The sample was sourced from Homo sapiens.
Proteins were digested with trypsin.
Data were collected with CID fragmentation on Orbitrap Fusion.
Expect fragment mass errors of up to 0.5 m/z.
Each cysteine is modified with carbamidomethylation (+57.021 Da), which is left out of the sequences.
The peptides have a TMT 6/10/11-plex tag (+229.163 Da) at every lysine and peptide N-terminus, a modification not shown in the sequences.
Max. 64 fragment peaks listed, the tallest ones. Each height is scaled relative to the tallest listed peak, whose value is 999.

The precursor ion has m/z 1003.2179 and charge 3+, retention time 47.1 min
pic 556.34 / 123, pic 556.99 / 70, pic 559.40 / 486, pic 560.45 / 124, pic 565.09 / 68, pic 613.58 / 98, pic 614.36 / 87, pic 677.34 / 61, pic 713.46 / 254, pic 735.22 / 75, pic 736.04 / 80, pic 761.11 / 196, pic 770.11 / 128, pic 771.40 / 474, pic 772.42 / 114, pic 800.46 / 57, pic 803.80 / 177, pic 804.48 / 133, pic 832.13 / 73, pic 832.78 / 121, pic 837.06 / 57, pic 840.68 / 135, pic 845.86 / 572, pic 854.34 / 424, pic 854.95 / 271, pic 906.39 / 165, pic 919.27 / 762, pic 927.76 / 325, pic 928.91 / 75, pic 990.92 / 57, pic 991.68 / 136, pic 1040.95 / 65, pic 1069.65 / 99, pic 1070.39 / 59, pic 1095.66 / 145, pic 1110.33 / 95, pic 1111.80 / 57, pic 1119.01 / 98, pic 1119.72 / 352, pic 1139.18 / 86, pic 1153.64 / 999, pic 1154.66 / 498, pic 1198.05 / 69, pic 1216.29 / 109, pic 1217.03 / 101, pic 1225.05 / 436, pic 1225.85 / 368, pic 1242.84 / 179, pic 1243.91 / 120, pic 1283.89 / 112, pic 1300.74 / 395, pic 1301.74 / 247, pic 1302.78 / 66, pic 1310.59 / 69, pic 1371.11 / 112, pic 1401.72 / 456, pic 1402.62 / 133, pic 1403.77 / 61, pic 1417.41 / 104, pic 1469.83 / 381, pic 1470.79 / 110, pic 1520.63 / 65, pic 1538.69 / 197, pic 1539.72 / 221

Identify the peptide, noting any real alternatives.
* LVTAVSNNTIQVHTFPEGVPDGILTR | 99%

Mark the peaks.
559.40 -> y(5) | 560.45 -> y(5) 13C | 713.46 -> b(5) | 761.11 -> y(14)-H2O(2+) | 770.11 -> y(14)(2+) | 771.40 -> y(7) | 772.42 -> y(7) 13C | 800.46 -> b(6) | 803.80 -> b(13)(2+) | 854.34 -> b(14)(2+) | 927.76 -> b(15)(2+) or y(9) | 1040.95 -> b(17)(2+) | 1069.65 -> b(18)(2+) | 1095.66 -> y(20)-H2O(2+) | 1110.33 -> b(19)-H2O(2+) | 1119.01 -> b(19)(2+) | 1139.18 -> y(21)-H2O(2+) | 1153.64 -> y(11) | 1154.66 -> y(11) 13C | 1216.29 -> b(21)-H2O(2+) | 1225.05 -> b(21)(2+) | 1242.84 -> b(10) | 1243.91 -> b(10) 13C | 1283.89 -> y(24)(2+) | 1300.74 -> y(12) | 1301.74 -> y(12) 13C | 1401.72 -> y(13) | 1402.62 -> y(13) 13C | 1417.41 -> b(25)(2+) | 1469.83 -> b(12) | 1470.79 -> b(12) 13C | 1538.69 -> y(14) | 1539.72 -> y(14) 13C